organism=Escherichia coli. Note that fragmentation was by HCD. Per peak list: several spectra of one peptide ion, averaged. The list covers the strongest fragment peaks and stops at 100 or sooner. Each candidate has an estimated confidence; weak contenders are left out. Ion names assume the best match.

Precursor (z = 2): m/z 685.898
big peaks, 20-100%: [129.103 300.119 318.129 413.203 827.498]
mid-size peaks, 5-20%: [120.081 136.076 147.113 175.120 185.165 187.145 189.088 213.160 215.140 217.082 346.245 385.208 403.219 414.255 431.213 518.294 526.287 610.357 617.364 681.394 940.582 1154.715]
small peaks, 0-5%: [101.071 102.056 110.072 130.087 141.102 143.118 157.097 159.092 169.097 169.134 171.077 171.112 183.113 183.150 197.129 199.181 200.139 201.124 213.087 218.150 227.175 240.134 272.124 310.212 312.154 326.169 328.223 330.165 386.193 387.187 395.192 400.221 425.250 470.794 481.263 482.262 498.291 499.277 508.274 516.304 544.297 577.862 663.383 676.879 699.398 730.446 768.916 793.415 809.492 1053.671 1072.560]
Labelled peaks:
ion	m/z
y1+	147.11
y2+	218.15
y3+	346.25
y5+	518.29
y6+	617.36
y7+	730.45
y8+	827.50
y8++	414.26
y9+	940.58
y9++	470.79
y10+	1053.67
y11+	1154.72
y11++	577.86
b2+	217.08
b3+	318.13
b4+	431.21
b5+	544.30
y1-H2O+	129.10
y1-NH3+	130.09
y2-H2O+	200.14
y2-NH3+	201.12
y8-H2O+	809.49
b3-H2O+	300.12
b4-H2O+	413.20
b5-H2O+	526.29
a2+	189.09
a4+	403.22
a5+	516.30
VG internal	157.10
LV-CO internal	185.17
TL-CO internal	187.15
TL-H2O internal	197.13
LL-CO internal	199.18
LV internal	213.16
TL internal	215.14
LL internal	227.18
VGD internal	272.12
PLV internal	310.21
TLL internal	328.22
LVGD internal	385.21
VGDK internal	400.22
PLVGD internal	482.26
PLVGDK internal	610.36
E immonium	102.06
Peptide candidates:
* SETLLPLVGDKAK	99%
Modifications: none; Molecular formula: C61H107N15O20; Bond coverage: 10 of 12; Protein match: Sulfite reductase [NADPH] flavoprotein alpha-component (cysJ, P38038); Position in protein: 338-350; Taxon: Escherichia coli